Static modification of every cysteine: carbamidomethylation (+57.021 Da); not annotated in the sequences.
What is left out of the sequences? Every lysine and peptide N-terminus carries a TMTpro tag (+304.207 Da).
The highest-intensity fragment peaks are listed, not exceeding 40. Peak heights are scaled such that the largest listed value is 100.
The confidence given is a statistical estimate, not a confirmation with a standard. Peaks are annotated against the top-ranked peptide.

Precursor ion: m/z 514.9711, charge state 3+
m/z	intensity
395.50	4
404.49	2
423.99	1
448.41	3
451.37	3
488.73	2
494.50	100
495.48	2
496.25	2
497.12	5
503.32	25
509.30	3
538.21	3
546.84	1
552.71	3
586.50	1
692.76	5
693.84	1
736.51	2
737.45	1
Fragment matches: y1 +K = 451.37, y5 2+ = 404.49, b5 = 736.51, b5 isotope = 737.45
ID: TATTGPGTTK
Reliability: very likely
Formula: C54[13C]14H117N13[15N]4O22
Theoretical neutral mass: 1541.8910 Da
Explained intensity: 5%
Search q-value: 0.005
Protein match: Microtubule-associated protein 1B (Map1b, B2RQQ5)
Position in protein: 2330-2339
Stretches of unproven order: T1-G5, P6-T9

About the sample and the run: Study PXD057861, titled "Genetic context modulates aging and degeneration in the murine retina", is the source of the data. The biological source of the sample is Mus musculus. The sample: material: retina; mixed conditions: nine mouse strains at 4, 12 and 18 months, both sexes, plus pooled carrier channel. Cleaved with trypsin. Note that the data were acquired on Orbitrap Eclipse with CID fragmentation. Low-resolution MS/MS; allow 0.5 m/z on fragment masses.